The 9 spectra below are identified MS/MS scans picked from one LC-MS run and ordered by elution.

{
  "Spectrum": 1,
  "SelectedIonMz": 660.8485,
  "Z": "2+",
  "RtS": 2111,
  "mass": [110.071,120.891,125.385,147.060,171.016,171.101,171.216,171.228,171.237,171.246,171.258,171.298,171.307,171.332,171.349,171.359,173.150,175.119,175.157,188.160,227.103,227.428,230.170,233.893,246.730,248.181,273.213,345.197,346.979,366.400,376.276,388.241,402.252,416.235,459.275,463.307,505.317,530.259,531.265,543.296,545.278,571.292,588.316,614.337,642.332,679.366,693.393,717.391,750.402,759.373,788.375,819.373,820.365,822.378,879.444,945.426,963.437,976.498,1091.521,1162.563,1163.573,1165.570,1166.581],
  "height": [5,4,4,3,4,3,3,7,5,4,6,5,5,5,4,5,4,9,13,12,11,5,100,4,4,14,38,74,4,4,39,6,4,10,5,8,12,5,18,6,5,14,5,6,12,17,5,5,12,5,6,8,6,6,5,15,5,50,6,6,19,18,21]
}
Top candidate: [+229.1629]-DPEAC[+71.0371]EK[+229.1629]
Conf.: 0.90
Precursor neutral mass: 1319.682 Da
Peak assignments:
230.17	whole tag
345.20	b1
376.28	y1
505.32	y2
543.30	a3
571.29	b3
614.34	a4
642.33	b4
679.37	y3
750.40	y4
879.44	y5
945.43	b6
976.50	y6

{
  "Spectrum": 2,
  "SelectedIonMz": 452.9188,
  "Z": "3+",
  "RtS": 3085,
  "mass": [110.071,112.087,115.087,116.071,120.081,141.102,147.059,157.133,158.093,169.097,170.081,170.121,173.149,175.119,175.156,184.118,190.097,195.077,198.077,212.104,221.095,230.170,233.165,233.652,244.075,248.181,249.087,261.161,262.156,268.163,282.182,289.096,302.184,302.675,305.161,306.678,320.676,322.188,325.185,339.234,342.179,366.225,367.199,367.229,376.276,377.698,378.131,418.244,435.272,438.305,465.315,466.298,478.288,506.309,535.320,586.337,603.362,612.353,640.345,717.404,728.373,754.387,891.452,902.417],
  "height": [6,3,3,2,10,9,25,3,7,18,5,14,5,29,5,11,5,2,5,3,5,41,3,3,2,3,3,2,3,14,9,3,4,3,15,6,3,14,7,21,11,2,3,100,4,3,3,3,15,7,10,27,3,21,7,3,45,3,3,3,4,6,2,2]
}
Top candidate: [+229.1629]-HVC[+71.0371]NPAIFR
Conf.: 0.90
Precursor neutral mass: 1355.735 Da
Peak assignments:
110.07	imm. H
112.09	imm. R-NH3
120.08	imm. F
141.10	PA-CO internal
158.09	y1-NH3
169.10	PA internal
175.12	y1
184.12	b1++
212.10	NP internal
230.17	whole tag
233.17	IF-CO internal
233.65	b2++
261.16	IF internal
282.18	PAI internal
289.10	C[+71.0371]N internal
302.18	y5++
305.16	y2-NH3
320.68	b3++
322.19	y2
339.23	a1
367.23	b1
377.70	b4++
418.24	y3-NH3
435.27	y3
438.31	a2
466.30	b2
506.31	y4
586.34	y5-NH3
603.36	y5
612.35	a3
640.35	b3
717.40	y6
754.39	b4
891.45	y7

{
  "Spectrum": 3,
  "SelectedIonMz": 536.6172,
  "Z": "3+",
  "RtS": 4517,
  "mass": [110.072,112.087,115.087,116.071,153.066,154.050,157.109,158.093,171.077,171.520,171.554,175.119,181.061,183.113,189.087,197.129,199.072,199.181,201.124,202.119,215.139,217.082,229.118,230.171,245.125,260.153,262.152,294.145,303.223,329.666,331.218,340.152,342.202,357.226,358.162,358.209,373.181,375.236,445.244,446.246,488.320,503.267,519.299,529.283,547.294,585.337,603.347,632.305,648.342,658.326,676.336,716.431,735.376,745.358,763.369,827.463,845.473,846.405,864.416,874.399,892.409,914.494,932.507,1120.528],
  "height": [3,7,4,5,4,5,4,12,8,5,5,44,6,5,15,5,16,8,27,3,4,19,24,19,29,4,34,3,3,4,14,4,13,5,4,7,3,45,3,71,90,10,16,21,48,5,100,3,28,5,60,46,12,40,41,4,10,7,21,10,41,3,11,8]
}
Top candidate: [TMT6plex]-TDTESELDLISR
Conf.: 0.99
Intensity explained: 91% | Precursor neutral mass: 1606.830 Da
Peak assignments:
112.09	imm. R-NH3
157.11	y1-H2O
158.09	y1-NH3
175.12	y1
183.11	IS-H2O internal
189.09	DT-CO internal
199.07	DT-H2O internal
201.12	IS internal
217.08	DT internal
229.12	LD internal
230.17	whole tag
245.13	y2-NH3
262.15	y2
303.22	a1
331.22	b1
340.15	ELD-H2O internal
342.20	LDL internal
357.23	y3-H2O
358.16	ELD internal
358.21	y3-NH3
375.24	y3
446.25	b2
488.32	y4
519.30	a3
529.28	b3-H2O
547.29	b3
585.34	y5-H2O
603.35	y5
648.34	a4
658.33	b4-H2O
676.34	b4
716.43	y6
735.38	a5
745.36	b5-H2O
763.37	b5
827.46	y7-H2O
845.47	y7
864.42	a6
874.40	b6-H2O
892.41	b6
914.49	y8-H2O
932.51	y8
1120.53	b8

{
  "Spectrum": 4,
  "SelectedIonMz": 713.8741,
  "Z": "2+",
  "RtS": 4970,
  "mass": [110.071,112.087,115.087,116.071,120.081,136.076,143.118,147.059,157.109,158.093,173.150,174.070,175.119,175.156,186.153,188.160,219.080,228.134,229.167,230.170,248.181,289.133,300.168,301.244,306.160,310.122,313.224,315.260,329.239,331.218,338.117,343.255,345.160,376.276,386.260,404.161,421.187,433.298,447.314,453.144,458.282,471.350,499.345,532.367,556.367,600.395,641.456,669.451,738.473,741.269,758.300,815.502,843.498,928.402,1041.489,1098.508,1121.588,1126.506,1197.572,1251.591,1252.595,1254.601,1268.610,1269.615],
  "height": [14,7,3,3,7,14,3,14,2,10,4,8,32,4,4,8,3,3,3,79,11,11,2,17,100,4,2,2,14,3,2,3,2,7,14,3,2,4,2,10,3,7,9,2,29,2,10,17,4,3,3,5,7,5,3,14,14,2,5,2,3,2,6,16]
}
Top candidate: [+229.1629]-VGLGIC[+71.0371]YDMR
Conf.: 0.90
Precursor neutral mass: 1425.734 Da
Peak assignments:
112.09	imm. R-NH3
136.08	imm. Y
157.11	y1-H2O
158.09	y1-NH3
175.12	y1
228.13	GLG internal
230.17	whole tag
289.13	y2-NH3
301.24	a1
306.16	y2
310.12	C[+71.0371]Y-CO internal
329.24	b1
338.12	C[+71.0371]Y internal
345.16	GIC[+71.0371] internal
386.26	b2
404.16	y3-NH3
421.19	y3
453.14	C[+71.0371]YD internal
471.35	a3
499.35	b3
556.37	b4
641.46	a5
669.45	b5
741.27	y5-NH3
758.30	y5
815.50	a6
843.50	b6
928.40	y7
1041.49	y8
1098.51	y9
1121.59	b8

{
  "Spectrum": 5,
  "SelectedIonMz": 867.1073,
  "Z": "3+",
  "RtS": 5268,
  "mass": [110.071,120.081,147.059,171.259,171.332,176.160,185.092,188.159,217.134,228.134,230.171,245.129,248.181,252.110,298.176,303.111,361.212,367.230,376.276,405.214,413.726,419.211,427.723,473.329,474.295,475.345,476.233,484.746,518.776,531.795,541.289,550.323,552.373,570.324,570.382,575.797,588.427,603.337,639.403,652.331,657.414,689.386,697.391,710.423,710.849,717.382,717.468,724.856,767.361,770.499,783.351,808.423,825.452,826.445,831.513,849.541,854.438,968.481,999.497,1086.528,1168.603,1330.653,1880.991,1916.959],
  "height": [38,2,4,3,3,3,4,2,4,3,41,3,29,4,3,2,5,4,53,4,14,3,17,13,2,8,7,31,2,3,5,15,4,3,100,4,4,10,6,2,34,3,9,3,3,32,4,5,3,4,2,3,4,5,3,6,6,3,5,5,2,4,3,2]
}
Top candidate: [+229.1629]-MIENHNISTPFSC[+71.0371]QFC[+71.0371]K[+229.1629]
Conf.: 0.90
Precursor neutral mass: 2598.300 Da
Peak assignments:
110.07	imm. H
120.08	imm. F
217.13	PF-CO internal
228.13	NI internal
230.17	whole tag
245.13	PF internal
252.11	NH internal
303.11	C[+71.0371]Q internal
361.21	b1
376.28	y1
419.21	b5-NH3++
427.72	b5++
474.30	b2
476.23	b6-NH3++
484.75	b6++
541.29	b7++
550.32	y2
575.80	b8-H2O++
603.34	b3
689.39	a4
697.39	y3
717.38	b4
808.42	y4-NH3
825.45	y4
826.45	a5
854.44	b5
968.48	b6
999.50	y5
1086.53	y6
1168.60	b8
1330.65	y8

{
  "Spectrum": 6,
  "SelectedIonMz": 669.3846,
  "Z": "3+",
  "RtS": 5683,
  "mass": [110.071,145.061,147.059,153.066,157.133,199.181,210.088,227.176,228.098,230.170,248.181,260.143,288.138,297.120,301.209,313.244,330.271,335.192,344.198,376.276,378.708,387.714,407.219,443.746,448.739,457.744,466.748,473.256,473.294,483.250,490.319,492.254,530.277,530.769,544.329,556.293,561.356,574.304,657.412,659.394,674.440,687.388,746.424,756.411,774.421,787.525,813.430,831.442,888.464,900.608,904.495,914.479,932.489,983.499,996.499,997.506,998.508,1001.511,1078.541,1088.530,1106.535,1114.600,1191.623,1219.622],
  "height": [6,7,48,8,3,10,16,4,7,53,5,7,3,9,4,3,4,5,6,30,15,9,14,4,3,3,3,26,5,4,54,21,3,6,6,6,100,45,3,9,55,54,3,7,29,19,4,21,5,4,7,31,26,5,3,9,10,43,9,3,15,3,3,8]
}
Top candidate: [+229.1629]-AGDTLSGTC[+71.0371]LLIANK[+229.1629]
Conf.: 0.90
Precursor neutral mass: 2005.132 Da
Peak assignments:
145.06	SG internal
199.18	LL-CO internal
227.18	LL internal
230.17	whole tag
260.14	C[+71.0371]L-CO internal
288.14	C[+71.0371]L internal
301.21	b1
376.28	y1
473.26	b3
473.29	y2-NH3
490.32	y2
544.33	y3-NH3
556.29	b4-H2O
561.36	y3
574.30	b4
657.41	y4-NH3
659.39	a5
674.44	y4
687.39	b5
746.42	a6
756.41	b6-H2O
774.42	b6
787.53	y5
813.43	b7-H2O
831.44	b7
900.61	y6
904.50	a8
914.48	b8-H2O
932.49	b8
1078.54	a9
1088.53	b9-H2O
1106.54	b9
1191.62	a10
1219.62	b10

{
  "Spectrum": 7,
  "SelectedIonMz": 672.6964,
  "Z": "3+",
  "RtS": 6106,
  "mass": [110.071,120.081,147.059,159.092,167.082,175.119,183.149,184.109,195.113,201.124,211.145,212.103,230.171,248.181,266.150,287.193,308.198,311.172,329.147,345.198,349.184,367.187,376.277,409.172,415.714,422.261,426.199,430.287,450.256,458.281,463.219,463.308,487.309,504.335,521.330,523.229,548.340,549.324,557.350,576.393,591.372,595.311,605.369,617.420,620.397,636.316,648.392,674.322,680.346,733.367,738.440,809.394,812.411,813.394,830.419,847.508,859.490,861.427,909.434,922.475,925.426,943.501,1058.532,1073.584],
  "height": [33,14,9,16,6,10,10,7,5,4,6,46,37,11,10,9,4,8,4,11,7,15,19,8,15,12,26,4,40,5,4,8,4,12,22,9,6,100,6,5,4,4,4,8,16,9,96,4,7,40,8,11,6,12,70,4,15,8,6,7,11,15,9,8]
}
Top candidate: [+229.1629]-GYVVPNVDLPPLC[+71.0371]SSR
Conf.: 0.90
Precursor neutral mass: 2015.067 Da
Peak assignments:
175.12	y1
183.15	LP-CO internal
184.11	PN-CO internal
195.11	PP internal
211.15	LP internal
212.10	PN internal
230.17	whole tag
287.19	b1
308.20	LPP internal
311.17	VPN internal
329.15	NVD internal
349.18	y3
367.19	y6++
415.71	y7++
422.26	a2
426.20	PNVD internal
450.26	b2
521.33	a3
523.23	y4
549.32	b3
620.40	a4
636.32	y5
648.39	b4
733.37	y6
812.41	y7-H2O
813.39	y7-NH3
830.42	y7
859.49	b6
943.50	y8
1058.53	y9
1073.58	b8

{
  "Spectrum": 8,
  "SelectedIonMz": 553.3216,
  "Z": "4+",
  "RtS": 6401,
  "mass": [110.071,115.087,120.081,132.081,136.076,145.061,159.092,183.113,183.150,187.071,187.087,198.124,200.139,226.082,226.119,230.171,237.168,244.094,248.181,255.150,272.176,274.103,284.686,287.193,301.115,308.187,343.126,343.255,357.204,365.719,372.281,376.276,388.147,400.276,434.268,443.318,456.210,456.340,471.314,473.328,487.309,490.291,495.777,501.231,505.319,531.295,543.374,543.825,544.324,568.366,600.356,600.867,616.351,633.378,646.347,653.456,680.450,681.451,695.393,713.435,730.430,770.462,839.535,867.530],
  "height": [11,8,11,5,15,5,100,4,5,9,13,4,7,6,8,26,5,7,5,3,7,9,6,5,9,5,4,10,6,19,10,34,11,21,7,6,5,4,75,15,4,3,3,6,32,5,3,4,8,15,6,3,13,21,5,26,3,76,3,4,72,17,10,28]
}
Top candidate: [TMT6plex]-GIAPIWISGENIPQEK[TMT6plex]
Conf.: 0.99
Intensity explained: 75% | Precursor neutral mass: 2209.257 Da
Peak assignments:
145.06	SG internal
159.09	imm. W
187.07	GE internal
198.12	PQ-CO internal
226.08	EN-H2O internal
226.12	PQ internal
230.17	whole tag
244.09	EN internal
274.10	SGE internal
287.19	b1
301.12	GEN internal
308.19	y3-H2O++
357.20	y4-NH3++
365.72	y4++
372.28	a2
376.28	y1
388.15	SGEN internal
400.28	b2
443.32	a3
471.31	b3
487.31	y2-H2O
505.32	y2
568.37	b4
616.35	y3-NH3
633.38	y3
653.46	a5
681.45	b5
730.43	y4
839.54	a6
867.53	b6

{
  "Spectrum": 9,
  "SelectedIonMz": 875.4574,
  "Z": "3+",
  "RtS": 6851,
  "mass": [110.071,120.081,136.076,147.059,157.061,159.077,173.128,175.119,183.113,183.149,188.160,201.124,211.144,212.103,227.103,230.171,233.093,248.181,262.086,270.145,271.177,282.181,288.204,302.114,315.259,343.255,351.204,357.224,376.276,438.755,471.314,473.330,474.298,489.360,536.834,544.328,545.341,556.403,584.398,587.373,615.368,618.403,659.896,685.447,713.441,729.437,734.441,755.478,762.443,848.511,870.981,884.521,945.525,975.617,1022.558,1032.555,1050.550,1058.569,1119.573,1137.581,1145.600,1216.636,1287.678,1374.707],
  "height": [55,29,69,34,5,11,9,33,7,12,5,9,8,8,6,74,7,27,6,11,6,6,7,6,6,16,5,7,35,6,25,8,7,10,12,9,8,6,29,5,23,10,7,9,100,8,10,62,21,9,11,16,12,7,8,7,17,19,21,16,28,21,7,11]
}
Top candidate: [+229.1629]-LQLEYC[+71.0371]SLSAASC[+71.0371]EPLASVLR
Conf.: 0.90
Precursor neutral mass: 2623.350 Da
Peak assignments:
136.08	imm. Y
159.08	SA internal
173.13	SL-CO internal
175.12	y1
183.11	SL-H2O internal
183.15	PL-CO internal
201.12	SL internal
211.14	PL internal
227.10	EP internal
230.17	whole tag
262.09	C[+71.0371]S internal
271.18	y2-NH3
282.18	PLA internal
288.20	y2
315.26	a1
343.26	b1
471.31	b2
545.34	y5
556.40	a3
584.40	b3
685.45	a4
713.44	b4
755.48	y7
884.52	y8
1022.56	a6
1050.55	b6
1058.57	y9
1119.57	b7-H2O
1137.58	b7
1145.60	y10
1216.64	y11
1287.68	y12
1374.71	y13

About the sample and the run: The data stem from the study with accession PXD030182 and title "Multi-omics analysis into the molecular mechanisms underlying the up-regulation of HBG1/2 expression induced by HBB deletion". The biological source of the sample is Homo sapiens. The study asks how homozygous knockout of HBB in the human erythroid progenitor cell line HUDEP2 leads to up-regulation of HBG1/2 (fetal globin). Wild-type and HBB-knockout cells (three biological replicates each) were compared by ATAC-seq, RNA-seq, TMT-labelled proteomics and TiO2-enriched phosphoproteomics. Proteolysis was carried out with trypsin. These are HCD spectra acquired on LTQ Orbitrap.